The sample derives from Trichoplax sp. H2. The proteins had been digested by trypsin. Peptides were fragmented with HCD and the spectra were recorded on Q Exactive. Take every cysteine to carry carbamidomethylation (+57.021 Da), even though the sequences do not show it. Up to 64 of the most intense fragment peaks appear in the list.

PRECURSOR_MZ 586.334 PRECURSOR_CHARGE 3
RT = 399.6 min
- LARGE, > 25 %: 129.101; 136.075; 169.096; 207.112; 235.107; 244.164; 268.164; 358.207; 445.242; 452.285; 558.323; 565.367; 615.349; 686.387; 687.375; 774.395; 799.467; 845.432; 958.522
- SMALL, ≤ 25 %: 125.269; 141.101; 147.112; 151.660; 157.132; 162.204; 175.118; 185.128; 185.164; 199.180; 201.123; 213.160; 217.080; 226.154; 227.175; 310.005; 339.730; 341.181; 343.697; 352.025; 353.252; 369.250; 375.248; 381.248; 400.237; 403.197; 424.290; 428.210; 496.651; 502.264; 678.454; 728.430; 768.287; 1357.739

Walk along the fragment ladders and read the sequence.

Precursor neutral mass is 1755.980 Da (m/z 586.334, charge state 3+).

We read the y series from the C-terminus, starting from water plus a proton (19.018):
y1 147.112: +128.094 = K
y2 244.164: +97.052 = P
y3 358.207: +114.043 = N
y4 445.242: +87.035 = S
y5 558.323: +113.081 = L/I
y6 687.375: +129.052 = E
y7 774.395: +87.020 = S
y8 845.432: +71.037 = A
y9 958.522: +113.090 = L/I
Interval from the last y ion to the full peptide (MH+): 798.47 = a gap (residues unknown)

b-ion series, N-terminus onward, starting at 1.007 (a proton):
b2 235.107: +234.100 = a mass that would fit A + Y, or F + S, or H + P
b4 403.197: +168.090 = a mass that would fit A + P
b5 502.264: +99.067 = V
b6 615.349: +113.085 = L/I
b7 686.387: +71.038 = A
b8 799.467: +113.080 = L/I

So far the sequence reads {234.100}{168.090}VLALLASELSNPK, with masses in place of the unread parts. I and L are not distinguished.

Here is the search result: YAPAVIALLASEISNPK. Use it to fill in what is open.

YA weighs 234.100, for the gap of 234.100.
PA weighs 168.090, for the gap of 168.090.
The whole peptide comes to 1755.977 Da, against 1755.980 measured.

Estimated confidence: 99%
Peak annotations:
y1-H2O 129.101
Y immonium 136.075
int(AP-CO) 141.101
y1 147.112
int(IA-CO) 157.132
int(AP) 169.096
int(IA) 185.128
int(VI-CO) 185.164
int(LL-CO) 199.180
int(IS) 201.123
a2 207.112
int(VI) 213.160
int(SE) 217.080
y2-H2O 226.154
int(LL) 227.175
b2 235.107
y2 244.164
int(PAV) 268.164
y3-NH3 341.181
y3 358.207
int(ALLA) 369.250
int(PAVI) 381.248
b4 403.197
y4-NH3 428.210
y4 445.242
int(PAVIA) 452.285
b5 502.264
y5 558.323
int(PAVIAL) 565.367
b6 615.349
b7 686.387
y6 687.375
y7 774.395
b8 799.467
y8 845.432
y9 958.522